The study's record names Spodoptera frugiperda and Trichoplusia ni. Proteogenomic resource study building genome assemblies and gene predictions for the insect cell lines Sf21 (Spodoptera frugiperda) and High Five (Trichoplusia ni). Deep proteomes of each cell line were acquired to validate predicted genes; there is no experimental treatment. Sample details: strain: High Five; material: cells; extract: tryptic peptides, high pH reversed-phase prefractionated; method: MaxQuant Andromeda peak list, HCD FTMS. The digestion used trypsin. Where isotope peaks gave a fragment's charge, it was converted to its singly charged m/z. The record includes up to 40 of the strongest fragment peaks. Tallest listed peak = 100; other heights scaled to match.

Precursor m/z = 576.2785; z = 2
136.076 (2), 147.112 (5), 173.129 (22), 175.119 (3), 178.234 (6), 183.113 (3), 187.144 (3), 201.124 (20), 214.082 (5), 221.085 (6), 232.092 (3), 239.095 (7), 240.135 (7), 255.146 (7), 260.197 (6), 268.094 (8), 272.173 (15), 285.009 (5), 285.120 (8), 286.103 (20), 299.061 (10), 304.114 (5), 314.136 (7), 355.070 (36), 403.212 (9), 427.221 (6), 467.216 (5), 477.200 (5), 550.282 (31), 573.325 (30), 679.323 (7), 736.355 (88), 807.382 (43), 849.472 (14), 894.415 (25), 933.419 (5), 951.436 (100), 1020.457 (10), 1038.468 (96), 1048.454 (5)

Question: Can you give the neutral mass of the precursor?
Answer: Evaluating 2 × (m/z − 1.00728) gives 1150.542 Da.

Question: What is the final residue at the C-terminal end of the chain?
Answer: Arginine (R).

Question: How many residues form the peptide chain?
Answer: It has 11 residues.

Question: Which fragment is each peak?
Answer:
  175.12 y1
  272.17 y2
  403.21 y3
  550.28 y4
  679.32 y5
  807.38 y7
  894.42 y8
  951.44 y9
  1038.47 y10
  201.12 b2
  255.15 y2-NH3
  933.42 y9-H2O
  467.22 y9-H2O++
  1020.46 y10-H2O
  183.11 b2-H2O
  240.14 b3-H2O
  173.13 a2
  214.08 SGS-H2O internal
  232.09 SGS internal

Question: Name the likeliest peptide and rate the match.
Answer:
1. LSGSAGEFMPR - 0.99